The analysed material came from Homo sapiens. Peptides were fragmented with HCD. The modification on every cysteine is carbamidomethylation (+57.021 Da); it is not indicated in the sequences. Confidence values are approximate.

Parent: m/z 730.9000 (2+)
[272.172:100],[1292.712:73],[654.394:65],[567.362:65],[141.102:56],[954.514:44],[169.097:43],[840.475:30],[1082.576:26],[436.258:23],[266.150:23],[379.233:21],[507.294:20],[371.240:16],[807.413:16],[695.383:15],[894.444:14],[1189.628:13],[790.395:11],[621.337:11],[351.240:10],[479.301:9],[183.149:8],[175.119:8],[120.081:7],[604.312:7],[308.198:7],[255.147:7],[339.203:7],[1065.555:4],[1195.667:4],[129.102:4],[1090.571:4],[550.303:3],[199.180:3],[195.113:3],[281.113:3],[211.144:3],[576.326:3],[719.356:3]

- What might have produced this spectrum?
  #1 APPLQNWSPVVPR (probable)

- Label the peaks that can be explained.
  272.172 y2 | 1292.712 y11 | 654.394 y6 | 567.362 y5 | 141.102 a2 | 954.514 y8 | 169.097 b2 | 840.475 y7 | 1082.576 y9 | 436.258 int. PPLQ | 266.150 b3 | 379.233 b4 | 507.294 b5 | 371.240 y3 | 807.413 b7 | 695.383 y12^2 | 894.444 b8 | 1189.628 b11 | 790.395 b7-NH3 | 621.337 b6 | 351.240 a4 | 479.301 a5 | 183.149 int. PL-CO | 175.119 y1 | 604.312 b6-NH3 | 308.198 int. PPL | 255.147 y2-NH3 | 339.203 int. PLQ | 1065.555 y9-NH3 | 1195.667 y10 | 1090.571 b10 | 550.303 int. PPLQN | 195.113 int. PP | 211.144 int. PL

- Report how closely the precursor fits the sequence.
  The m/z should be 730.9041 in theory, so the error is -5.6 ppm.

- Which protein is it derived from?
  KN motif and ankyrin repeat domain-containing protein 4 (KANK4, Q5T7N3), residues 85 to 97.

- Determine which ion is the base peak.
  At m/z 272.172: y2, corresponding to the last 2 residues (PR), charge 1+.